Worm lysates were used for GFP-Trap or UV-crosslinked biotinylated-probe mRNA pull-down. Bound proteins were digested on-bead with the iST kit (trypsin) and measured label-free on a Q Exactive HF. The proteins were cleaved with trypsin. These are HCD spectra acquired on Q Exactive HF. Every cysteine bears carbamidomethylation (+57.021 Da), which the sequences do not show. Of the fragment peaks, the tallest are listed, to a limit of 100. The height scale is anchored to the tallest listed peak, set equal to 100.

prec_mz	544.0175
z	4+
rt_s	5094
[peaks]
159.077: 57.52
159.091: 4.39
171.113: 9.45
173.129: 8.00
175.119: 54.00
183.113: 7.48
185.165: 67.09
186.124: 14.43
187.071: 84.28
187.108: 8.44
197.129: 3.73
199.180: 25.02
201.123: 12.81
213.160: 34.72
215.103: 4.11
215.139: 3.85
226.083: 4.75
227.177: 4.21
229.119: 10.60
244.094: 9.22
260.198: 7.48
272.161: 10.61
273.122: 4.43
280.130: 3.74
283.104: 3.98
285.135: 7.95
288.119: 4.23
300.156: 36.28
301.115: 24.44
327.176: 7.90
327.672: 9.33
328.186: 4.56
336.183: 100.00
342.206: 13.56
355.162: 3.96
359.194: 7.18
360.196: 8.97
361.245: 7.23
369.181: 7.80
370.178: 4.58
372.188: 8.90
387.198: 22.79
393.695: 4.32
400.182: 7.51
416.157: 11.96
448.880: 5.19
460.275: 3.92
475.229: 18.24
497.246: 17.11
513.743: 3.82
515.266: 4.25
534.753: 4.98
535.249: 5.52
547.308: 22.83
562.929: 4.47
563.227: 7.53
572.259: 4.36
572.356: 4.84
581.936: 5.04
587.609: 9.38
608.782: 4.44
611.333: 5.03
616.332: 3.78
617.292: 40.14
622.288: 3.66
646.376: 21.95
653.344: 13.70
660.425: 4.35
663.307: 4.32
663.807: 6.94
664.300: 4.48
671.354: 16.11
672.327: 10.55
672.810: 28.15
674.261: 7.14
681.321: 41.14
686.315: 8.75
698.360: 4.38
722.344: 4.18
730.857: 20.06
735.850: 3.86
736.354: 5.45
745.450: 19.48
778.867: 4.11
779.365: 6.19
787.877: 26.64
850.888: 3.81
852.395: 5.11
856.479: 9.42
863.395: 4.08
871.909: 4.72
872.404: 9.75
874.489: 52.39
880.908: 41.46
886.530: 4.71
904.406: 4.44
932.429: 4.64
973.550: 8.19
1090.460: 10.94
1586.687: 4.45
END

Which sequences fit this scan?
GEIIGENVQFHYDQRPDR
How sure: 99%

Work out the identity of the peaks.
159.08 [a(2)], 171.11 [internal IG], 175.12 [y(1)], 187.07 [b(2)], 199.18 [internal II-CO], 226.08 [internal EN-H2O], 227.18 [internal II], 244.09 [internal EN], 272.16 [a(3)], 273.12 [y(2)-NH3], 283.10 [internal GEN-H2O], 285.14 [internal FH], 300.16 [b(3)], 301.12 [internal GEN], 327.18 [y(5)-H2O++], 327.67 [y(5)-NH3++], 336.18 [y(5)++], 387.20 [y(3)], 393.70 [y(6)++], 400.18 [internal GENV], 416.16 [internal HYD], 475.23 [y(7)++], 497.25 [internal DQRP], 534.75 [y(8)-H2O++], 535.25 [y(8)-NH3++], 563.23 [internal FHYD], 587.61 [y(14)+++], 608.78 [y(9)-NH3++], 617.29 [y(9)++], 653.34 [y(5)-H2O], 671.35 [y(5)], 672.81 [y(10)-NH3++], 681.32 [y(10)++], 722.34 [y(11)-NH3++], 730.86 [y(11)++], 778.87 [y(12)-H2O++], 779.37 [y(12)-NH3++], 787.88 [y(12)++], 852.40 [y(13)++], 871.91 [y(14)-H2O++], 872.40 [y(14)-NH3++], 880.91 [y(14)++], 932.43 [y(7)-NH3]

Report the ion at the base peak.
Peak at m/z 336.183, assigned y(5)++: the last 5 residues (QRPDR), charge 2+.

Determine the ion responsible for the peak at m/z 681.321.
At m/z 681.321: y(10)++, corresponding to the last 10 residues (QFHYDQRPDR), charge 2+.

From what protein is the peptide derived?
p-GlycoProtein related (pgp-6, Q22656, Caenorhabditis elegans), residues 1014 to 1031; it is shared, with other genes numbering 1.

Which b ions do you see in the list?
b2 and b3.